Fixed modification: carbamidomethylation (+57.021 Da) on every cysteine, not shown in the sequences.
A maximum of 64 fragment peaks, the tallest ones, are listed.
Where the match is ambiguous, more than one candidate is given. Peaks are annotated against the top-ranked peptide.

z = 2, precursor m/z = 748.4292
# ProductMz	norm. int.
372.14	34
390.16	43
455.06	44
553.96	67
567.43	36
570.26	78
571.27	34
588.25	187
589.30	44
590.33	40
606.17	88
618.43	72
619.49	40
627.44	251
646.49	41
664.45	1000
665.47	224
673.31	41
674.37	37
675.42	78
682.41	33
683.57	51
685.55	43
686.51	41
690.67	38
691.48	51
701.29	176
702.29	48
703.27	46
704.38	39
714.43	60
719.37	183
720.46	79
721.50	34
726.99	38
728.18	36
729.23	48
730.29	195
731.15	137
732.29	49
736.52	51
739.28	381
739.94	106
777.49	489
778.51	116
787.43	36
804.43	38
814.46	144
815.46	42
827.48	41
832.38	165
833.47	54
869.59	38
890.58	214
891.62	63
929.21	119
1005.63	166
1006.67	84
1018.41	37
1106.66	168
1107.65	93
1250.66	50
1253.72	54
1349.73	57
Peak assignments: 567.43 [y5]; 664.45 [y6 +P]; 777.49 [y7 +L]; 890.58 [y8 +I]; 1005.63 [y9 +D]; 1106.66 [y10 +T]; 553.96 [y10^2]; 1253.72 [y11 +F]; 627.44 [y11^2]; 390.16 [b3 +ELF]; 606.17 [b5 +TD]; 719.37 [b6 +I]; 832.38 [b7 +L]; 1250.66 [b11]; 372.14 [b3-H2O]; 588.25 [b5-H2O]; 701.29 [b6-H2O]; 814.46 [b7-H2O]; 804.43 [a7]; 739.28 [p-H2O^2]; 665.47 [y6 M+1]; 702.29 [b6-H2O M+1]; 720.46 [b6 M+1]; 778.51 [y7 M+1]; 815.46 [b7-H2O M+1]; 833.47 [b7 M+1]; 891.62 [y8 M+1]; 1006.67 [y9 M+1]; 1107.65 [y10 M+1]
Candidates:
#1 ELFTDILPAHIVK	99%
PTMs: none; Intensity explained: 71%; Backbone bonds with an ion: 8 of 12; Source protein: Probable monoacyl phosphatidylinositol tetramannoside-binding protein LpqW (lpqW, P9WGU7); Position in protein: 192-204; Species: Mycobacterium tuberculosis; Precursor neutral mass: 1494.844 Da; Stretches of unproven order: E1-L2, A9-I11, V12-K13

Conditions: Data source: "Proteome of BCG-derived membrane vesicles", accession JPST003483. This sample is of Mycobacterium tuberculosis variant bovis BCG origin. Sample details: strain: BCG; material: membrane vesicles; extract: SDS-PAGE in-gel tryptic digest. The digestion used trypsin. Data acquired on LTQ Orbitrap Velos Pro. Fragment m/z values are accurate only to about 0.5.